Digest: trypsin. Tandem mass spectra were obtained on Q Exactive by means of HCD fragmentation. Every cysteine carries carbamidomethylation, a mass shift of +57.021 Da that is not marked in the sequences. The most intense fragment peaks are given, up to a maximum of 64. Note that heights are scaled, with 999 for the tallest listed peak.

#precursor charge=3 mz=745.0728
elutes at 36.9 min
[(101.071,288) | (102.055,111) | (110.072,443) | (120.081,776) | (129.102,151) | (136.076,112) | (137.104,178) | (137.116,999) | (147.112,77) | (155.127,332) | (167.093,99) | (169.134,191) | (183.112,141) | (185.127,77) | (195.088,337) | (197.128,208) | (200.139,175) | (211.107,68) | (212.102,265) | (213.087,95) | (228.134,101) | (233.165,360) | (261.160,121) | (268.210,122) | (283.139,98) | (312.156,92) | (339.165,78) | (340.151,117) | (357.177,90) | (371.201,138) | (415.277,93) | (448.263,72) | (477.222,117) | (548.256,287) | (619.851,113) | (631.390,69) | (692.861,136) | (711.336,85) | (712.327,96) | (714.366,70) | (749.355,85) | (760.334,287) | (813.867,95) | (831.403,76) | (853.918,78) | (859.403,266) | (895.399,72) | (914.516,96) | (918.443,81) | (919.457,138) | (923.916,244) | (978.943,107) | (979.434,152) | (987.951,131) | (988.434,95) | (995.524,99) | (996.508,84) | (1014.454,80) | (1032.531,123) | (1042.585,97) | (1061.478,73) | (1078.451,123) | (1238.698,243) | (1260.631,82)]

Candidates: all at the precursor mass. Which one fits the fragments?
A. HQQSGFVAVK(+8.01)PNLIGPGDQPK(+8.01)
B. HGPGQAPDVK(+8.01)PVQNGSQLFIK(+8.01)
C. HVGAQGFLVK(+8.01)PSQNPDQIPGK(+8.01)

The answer is B, HGPGQAPDVK(+8.01)PVQNGSQLFIK(+8.01).

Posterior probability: 99%
Fragment ions:
y1-H2O: 137.116
immonium F: 120.081
immonium H: 110.072
b2: 195.088
y1: 155.127
immonium Q: 101.071
b6: 548.256
b8: 760.334
b9: 859.403
int GPG: 212.102
y11: 1238.698
y2: 268.210
b5: 477.222
y11^2: 619.851
a2: 167.093
b10: 995.524
int PGQ: 283.139
y9: 1042.585
y8: 914.516
y3: 415.277
int PDV: 312.156
int PDVK(+8.01): 448.263